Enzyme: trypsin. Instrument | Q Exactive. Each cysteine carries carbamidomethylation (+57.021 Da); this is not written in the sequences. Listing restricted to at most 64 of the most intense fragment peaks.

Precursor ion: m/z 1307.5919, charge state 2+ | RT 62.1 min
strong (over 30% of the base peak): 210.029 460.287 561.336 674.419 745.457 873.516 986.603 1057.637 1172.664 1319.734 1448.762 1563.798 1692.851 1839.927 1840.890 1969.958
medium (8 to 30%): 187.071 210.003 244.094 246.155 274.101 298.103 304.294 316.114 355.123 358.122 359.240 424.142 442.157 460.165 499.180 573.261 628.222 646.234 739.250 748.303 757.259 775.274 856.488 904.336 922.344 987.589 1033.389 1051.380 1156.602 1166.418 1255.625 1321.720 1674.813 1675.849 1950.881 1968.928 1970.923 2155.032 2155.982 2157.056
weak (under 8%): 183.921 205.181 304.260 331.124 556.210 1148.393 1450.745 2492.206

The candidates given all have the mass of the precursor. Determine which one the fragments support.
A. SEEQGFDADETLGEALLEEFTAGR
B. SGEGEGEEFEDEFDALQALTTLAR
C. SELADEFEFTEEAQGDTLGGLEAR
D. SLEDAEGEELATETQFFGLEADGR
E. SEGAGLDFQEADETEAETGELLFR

Select B (SGEGEGEEFEDEFDALQALTTLAR). b and y ions matched: 0 for A, 25 for B, 1 for C, 0 for D and 1 for E.

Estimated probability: 99%
Explained peaks:
m/z 246.155: y2
m/z 359.240: y3
m/z 460.287: y4
m/z 561.336: y5
m/z 674.419: y6
m/z 745.457: y7
m/z 873.516: y8
m/z 986.603: y9
m/z 1057.637: y10
m/z 1172.664: y11
m/z 1319.734: y12
m/z 1448.762: y13
m/z 1563.798: y14
m/z 1692.851: y15
m/z 1839.927: y16
m/z 1968.928: y17
m/z 2155.032: y19
m/z 274.101: b3
m/z 331.124: b4
m/z 460.165: b5
m/z 646.234: b7
m/z 775.274: b8
m/z 922.344: b9
m/z 1051.380: b10
m/z 1166.418: b11
m/z 856.488: y8-NH3
m/z 1674.813: y15-H2O
m/z 442.157: b5-H2O
m/z 499.180: b6-H2O
m/z 628.222: b7-H2O
m/z 757.259: b8-H2O
m/z 904.336: b9-H2O
m/z 1033.389: b10-H2O
m/z 1148.393: b11-H2O
m/z 187.071: internal GE
m/z 244.094: internal GEG
m/z 298.103: internal EGE-H2O
m/z 316.114: internal EGE